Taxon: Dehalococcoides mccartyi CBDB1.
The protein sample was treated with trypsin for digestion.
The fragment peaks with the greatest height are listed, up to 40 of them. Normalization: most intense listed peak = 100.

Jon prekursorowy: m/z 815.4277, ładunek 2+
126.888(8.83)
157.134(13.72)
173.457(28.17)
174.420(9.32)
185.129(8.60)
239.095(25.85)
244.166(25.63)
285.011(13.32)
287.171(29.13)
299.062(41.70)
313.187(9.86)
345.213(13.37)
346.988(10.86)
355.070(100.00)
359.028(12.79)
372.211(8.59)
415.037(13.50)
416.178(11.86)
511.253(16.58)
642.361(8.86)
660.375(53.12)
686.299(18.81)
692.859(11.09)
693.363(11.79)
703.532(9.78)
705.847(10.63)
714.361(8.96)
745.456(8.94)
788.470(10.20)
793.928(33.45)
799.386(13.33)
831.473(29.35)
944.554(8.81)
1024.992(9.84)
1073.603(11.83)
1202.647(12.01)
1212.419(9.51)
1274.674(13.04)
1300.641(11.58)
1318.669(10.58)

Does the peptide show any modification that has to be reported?
Yes. On the peptide: carbamylation on K8.

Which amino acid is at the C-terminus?
Lysine, written K.

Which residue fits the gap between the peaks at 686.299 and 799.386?
Subtraction gives 113.087, which matches the residue mass of leucine or isoleucine (L/I) (113.084).

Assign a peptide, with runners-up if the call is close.
- AIQDEEIK[+43.0058]PFATPK, 90%

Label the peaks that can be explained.
660.375 (y6) | 831.473 (y7) | 244.166 (y2) | 686.299 (b6) | 157.134 (a2) | 345.213 (y3) | 799.386 (b7) | 1202.647 (y10) | 1073.603 (y9) | 1300.641 (y11-NH3) | 313.187 (b3) | 714.361 (y12-H2O++) | 642.361 (y6-H2O) | 944.554 (y8) | 185.129 (b2)

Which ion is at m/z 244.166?
The peak at m/z 244.166 is assigned to y2, which represents the last 2 residues (PK), charge 1+.

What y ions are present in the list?
y2, y3, y6, y7, y8, y9 and y10.

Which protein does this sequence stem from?
Trigger factor (tig, Q3ZX83), residues 79 to 92.